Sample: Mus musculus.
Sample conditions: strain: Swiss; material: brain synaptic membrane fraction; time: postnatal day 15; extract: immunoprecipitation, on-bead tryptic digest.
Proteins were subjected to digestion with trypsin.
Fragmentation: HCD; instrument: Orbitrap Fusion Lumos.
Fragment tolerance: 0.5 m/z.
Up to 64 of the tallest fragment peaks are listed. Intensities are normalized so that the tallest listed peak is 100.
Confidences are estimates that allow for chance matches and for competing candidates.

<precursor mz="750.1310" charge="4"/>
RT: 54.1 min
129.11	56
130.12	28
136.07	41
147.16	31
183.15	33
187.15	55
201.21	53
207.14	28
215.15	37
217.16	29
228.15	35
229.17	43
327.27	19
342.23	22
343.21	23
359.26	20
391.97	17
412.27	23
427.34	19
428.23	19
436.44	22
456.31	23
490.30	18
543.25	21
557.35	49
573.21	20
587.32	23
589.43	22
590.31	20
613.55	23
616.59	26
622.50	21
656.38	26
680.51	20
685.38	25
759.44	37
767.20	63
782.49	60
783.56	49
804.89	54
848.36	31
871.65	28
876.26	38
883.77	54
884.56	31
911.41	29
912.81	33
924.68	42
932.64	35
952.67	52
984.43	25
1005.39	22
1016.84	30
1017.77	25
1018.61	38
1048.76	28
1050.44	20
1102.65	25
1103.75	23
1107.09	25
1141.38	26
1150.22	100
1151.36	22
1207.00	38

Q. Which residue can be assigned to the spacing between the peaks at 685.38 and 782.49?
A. Measured gap 97.11 versus residue mass 97.05: a match to proline (P).

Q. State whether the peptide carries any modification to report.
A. No.

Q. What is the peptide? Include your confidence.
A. LDLNMLSDSENPQHLELHEPPKVVDK 99%

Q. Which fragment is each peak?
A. [(129.11, "y1-H2O"), (147.16, "y1"), (201.21, "a2"), (229.17, "b2"), (342.23, "b3"), (343.21, "y3-H2O or y6++"), (391.97, "y7++"), (456.31, "b4"), (557.35, "y14+++"), (587.32, "b5"), (589.43, "y15+++"), (685.38, "y6"), (767.20, "y20+++"), (782.49, "y7"), (804.89, "y21+++"), (848.36, "y22+++"), (883.77, "y15++"), (911.41, "y8"), (1005.39, "y17++"), (1048.76, "y9 or y18++")]

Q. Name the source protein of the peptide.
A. Protein piccolo (Pclo, Q9QYX7), residues 4516 to 4541.

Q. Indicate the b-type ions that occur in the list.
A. b2, b3, b4 and b5.